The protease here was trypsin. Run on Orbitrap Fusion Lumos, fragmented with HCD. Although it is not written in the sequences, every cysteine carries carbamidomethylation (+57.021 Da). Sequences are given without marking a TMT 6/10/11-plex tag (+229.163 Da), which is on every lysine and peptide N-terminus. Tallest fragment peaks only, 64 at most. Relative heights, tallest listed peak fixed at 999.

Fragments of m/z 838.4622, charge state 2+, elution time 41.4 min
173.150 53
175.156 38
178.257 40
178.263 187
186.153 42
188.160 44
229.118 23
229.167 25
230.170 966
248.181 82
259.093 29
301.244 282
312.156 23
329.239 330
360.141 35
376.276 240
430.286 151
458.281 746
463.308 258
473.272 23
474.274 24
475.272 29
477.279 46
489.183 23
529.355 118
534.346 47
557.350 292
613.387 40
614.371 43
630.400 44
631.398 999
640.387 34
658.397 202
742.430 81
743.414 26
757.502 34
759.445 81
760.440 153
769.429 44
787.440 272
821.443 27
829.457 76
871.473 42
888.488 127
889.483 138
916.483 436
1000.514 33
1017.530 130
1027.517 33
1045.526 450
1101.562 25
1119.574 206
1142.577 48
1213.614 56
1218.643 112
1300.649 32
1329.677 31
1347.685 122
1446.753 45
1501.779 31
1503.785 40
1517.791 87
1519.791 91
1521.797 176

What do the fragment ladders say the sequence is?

Converting the precursor at m/z 838.4622 (2+) to neutral mass gives 1674.910 Da.

Beginning at water plus a proton (19.018), read the y ions from the C-terminus:
y1 376.276: +357.258 = K(+229.16)
y2 463.308: +87.032 = S
y3 534.346: +71.038 = A
y4 631.398: +97.052 = P
y5 760.440: +129.042 = E
y6 889.483: +129.043 = E
y8 1119.574: +230.091 = possibly E + T, or M + V
y9 1218.643: +99.069 = V
y10 1347.685: +129.042 = E
Interval from the last y ion to the full peptide (MH+): 328.23 = V with the terminal +229.16

The b series goes from the N-terminus, and its starting value is a proton (1.007):
b1 329.239: +328.232 = V with the terminal +229.16
b2 458.281: +129.042 = E
b3 557.350: +99.069 = V
b4 658.397: +101.047 = T
b5 787.440: +129.043 = E
b6 916.483: +129.043 = E
b7 1045.526: +129.043 = E
b8 1142.577: +97.051 = P
b9 1213.614: +71.037 = A
b10 1300.649: +87.035 = S
MH+ minus water minus the last b ion: 357.26 = K(+229.16)

It matches VEVTEEEPASK, which is 1674.908 Da by calculation.

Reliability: 99%
Fragment matches: 631.398 = y4+, 230.170 = cleaved tag, 458.281 = b2+, 1045.526 = b7+, 916.483 = b6+, 329.239 = b1+, 557.350 = b3+, 301.244 = a1+, 787.440 = b5+, 463.308 = y2+, 376.276 = y1+, 1119.574 = y8+, 658.397 = b4+, 760.440 = y5+, 430.286 = a2+, 889.483 = y6+, 1017.530 = a7+, 888.488 = a6+, 1347.685 = y10+, 529.355 = a3+, 1218.643 = y9+, 742.430 = y5-H2O+, 759.445 = a5+, 829.457 = p-H2O++, 1213.614 = b9+, 1142.577 = b8+, 534.346 = y3+, 769.429 = b5-H2O+, 630.400 = a4+, 614.371 = y4-NH3+, 871.473 = y6-H2O+, 613.387 = y4-H2O+, 360.141 = internal TEE, 640.387 = b4-H2O+, 1000.514 = y7-H2O+, 1027.517 = b7-H2O+, 1300.649 = b10+, 1329.677 = y10-H2O+, 259.093 = internal EE, 743.414 = y5-NH3+, 1101.562 = y8-H2O+, 489.183 = internal TEEE, 229.118 = internal EV